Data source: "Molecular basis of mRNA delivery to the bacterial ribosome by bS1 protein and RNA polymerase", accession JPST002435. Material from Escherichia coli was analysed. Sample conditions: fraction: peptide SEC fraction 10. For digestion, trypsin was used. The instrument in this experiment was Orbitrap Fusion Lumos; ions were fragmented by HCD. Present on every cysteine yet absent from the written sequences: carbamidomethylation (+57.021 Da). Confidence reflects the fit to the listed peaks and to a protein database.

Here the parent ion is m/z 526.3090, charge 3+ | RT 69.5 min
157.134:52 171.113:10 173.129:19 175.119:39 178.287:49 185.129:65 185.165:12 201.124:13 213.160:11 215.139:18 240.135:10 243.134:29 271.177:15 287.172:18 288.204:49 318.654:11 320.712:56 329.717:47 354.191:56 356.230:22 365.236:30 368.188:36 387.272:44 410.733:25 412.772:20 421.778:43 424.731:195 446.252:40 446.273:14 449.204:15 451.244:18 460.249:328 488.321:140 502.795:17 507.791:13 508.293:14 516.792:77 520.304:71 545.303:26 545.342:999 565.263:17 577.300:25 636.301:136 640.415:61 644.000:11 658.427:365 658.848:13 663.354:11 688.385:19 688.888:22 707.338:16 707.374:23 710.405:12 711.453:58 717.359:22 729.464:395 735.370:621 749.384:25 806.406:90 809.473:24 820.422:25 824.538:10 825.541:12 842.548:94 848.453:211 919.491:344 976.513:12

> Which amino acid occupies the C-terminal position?
Arginine, written R.

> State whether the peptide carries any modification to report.
No modifications to list.

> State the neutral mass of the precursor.
1575.905 Da, found by subtracting 1.00728 from the m/z and multiplying the difference by 3.

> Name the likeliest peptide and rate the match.
TGKYDAVIALGTVIR
ID confidence: very high, 99%
Other contenders: none

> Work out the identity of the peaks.
mz,ion
545.342,y5
735.370,b7
729.464,y7
658.427,y6
919.491,b9
460.249,b9++
848.453,b8
424.731,b8++
488.321,y4
636.301,b6
842.548,y8
516.792,b10++
520.304,parent-H2O+++
185.129,internal IA
640.415,y6-H2O
711.453,y7-H2O
320.712,y6-H2O++
157.134,internal IA-CO
288.204,y2
329.717,y6++
387.272,y3
421.778,y8++
175.119,y1
368.188,b7++
365.236,y7++
545.303,b11++
707.374,a7
356.230,y7-H2O++
717.359,b7-H2O
412.772,y8-H2O++
173.129,internal TV-CO
451.244,b9-H2O++
287.172,b3
565.263,b5
449.204,internal YDAV
271.177,y2-NH3
508.293,b10-H2O++ isotope
201.124,internal TV
507.791,b10-H2O++
185.165,internal VI-CO
213.160,internal VI
318.654,b6++
824.538,y8-H2O
171.113,internal AV

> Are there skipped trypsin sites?
Total missed: 1 (after K3).

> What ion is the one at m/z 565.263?
Peak m/z 565.263 -> b5: the first 5 residues (TGKYD), charge 1+.

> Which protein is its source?
6,7-dimethyl-8-ribityllumazine synthase (ribH, P61717), residues 70 to 84.

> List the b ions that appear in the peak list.
b3, b5, b6, b7, b8, b9, b10 and b11.